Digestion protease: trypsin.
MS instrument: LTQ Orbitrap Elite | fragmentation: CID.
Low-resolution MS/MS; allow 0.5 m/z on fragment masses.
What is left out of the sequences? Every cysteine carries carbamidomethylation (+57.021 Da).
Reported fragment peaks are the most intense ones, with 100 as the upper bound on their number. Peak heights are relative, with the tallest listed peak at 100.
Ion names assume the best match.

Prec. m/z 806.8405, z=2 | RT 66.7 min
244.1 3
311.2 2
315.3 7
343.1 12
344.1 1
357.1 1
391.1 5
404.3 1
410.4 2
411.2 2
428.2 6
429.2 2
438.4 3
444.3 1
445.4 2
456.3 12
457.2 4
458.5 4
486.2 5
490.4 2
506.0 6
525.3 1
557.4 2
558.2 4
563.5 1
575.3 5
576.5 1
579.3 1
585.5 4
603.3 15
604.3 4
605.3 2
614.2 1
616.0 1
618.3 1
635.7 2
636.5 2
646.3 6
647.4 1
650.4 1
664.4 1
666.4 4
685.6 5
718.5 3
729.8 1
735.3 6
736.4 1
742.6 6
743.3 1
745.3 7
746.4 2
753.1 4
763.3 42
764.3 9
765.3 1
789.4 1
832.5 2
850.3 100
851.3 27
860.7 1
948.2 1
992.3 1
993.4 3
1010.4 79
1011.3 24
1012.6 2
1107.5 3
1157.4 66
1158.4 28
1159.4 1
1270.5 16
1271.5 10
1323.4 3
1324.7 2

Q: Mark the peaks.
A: 666.4 [y5] | 850.3 [y7] | 1010.4 [y8] | 1157.4 [y9] | 1270.5 [y10] | 244.1 [b3] | 343.1 [b4] | 456.3 [b5] | 603.3 [b6] | 763.3 [b7] | 1107.5 [b10] | 1323.4 [b12] | 993.4 [y8-NH3] | 745.3 [b7-H2O] | 315.3 [a4] | 428.2 [a5] | 575.3 [a6] | 457.2 [b5 iso1] | 604.3 [b6 iso1] | 746.4 [b7-H2O iso1] | 764.3 [b7 iso1] | 851.3 [y7 iso1] | 1011.3 [y8 iso1] | 1158.4 [y9 iso1] | 1271.5 [y10 iso1]

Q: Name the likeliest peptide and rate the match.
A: GADVIFCPSCTDDR - very high, 99%

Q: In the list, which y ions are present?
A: y5, y7, y8, y9 and y10.

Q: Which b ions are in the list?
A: b3, b4, b5, b6, b7, b10 and b12.